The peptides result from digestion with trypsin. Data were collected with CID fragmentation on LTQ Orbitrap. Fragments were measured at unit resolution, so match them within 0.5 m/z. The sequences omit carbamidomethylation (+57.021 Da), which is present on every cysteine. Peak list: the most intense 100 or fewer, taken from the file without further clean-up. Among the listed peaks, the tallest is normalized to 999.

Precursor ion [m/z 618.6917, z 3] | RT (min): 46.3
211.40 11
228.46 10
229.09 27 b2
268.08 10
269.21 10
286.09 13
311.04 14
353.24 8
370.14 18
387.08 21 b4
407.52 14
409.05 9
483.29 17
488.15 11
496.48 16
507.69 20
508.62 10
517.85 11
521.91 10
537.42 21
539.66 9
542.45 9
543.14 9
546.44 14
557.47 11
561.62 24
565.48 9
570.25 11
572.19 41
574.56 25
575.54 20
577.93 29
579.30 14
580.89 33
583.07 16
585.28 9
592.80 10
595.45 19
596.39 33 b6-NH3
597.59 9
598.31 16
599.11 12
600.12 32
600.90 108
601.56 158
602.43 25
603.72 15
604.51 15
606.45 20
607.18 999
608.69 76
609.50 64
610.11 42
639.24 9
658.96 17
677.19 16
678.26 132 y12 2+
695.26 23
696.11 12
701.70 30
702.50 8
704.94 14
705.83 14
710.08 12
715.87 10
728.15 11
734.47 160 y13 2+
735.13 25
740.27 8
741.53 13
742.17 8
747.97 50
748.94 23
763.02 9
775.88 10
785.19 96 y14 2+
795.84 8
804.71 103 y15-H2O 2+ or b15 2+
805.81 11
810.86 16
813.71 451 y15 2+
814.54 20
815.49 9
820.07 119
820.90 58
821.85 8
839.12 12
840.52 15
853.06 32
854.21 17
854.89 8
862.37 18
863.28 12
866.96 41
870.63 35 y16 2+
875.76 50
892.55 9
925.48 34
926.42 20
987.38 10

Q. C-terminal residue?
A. The residue is lysine (K).

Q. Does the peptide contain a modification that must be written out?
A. No, none.

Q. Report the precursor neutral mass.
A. 1853.053 Da. Working: subtract the proton mass 1.00728 from the m/z, then multiply by 3.

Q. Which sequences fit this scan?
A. NNGTLLVQSLHGVFKVK
Estimated probability: 99%

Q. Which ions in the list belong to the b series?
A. b2 and b4.

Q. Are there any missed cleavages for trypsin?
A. 1: after K15.

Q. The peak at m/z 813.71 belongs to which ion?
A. m/z 813.71 is identified as y15 2+, representing the last 15 residues (GTLLVQSLHGVFKVK), charge 2+.

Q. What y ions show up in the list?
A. y12, y13, y14, y15 and y16.